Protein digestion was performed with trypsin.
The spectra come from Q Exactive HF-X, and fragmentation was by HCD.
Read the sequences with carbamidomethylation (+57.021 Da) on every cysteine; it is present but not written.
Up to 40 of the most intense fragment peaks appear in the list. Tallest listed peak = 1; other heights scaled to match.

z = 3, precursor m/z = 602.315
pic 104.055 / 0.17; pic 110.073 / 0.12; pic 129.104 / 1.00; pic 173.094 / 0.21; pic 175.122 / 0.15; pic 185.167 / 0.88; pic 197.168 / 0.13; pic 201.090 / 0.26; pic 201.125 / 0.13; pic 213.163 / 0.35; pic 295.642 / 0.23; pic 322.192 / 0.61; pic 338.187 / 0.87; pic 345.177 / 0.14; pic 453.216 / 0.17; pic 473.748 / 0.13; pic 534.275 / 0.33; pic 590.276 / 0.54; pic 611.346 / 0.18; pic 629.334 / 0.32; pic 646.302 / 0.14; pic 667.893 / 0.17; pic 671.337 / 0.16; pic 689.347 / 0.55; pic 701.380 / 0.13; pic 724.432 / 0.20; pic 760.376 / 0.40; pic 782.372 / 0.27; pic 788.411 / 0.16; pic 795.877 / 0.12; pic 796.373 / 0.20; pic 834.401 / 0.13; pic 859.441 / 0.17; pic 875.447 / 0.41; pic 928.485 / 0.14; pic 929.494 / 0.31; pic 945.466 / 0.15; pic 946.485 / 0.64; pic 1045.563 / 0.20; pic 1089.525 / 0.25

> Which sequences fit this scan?
KISANDMVASVVHDYR
Confidence: high

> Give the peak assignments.
104.055 → M immonium
110.073 → H immonium
175.122 → y1
201.125 → int IS
295.642 → y4(2+)
338.187 → y2
345.177 → y5(2+)
453.216 → y3
473.748 → y8(2+)
590.276 → y4
629.334 → b6
671.337 → y5-18
689.347 → y5
760.376 → b7
782.372 → y14(2+)
788.411 → y6
859.441 → b8
875.447 → y7
928.485 → y8-18
946.485 → y8
1045.563 → y9

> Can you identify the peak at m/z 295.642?
What appears at m/z 295.642 is y4(2+), namely the last 4 residues (HDYR), charge 2+.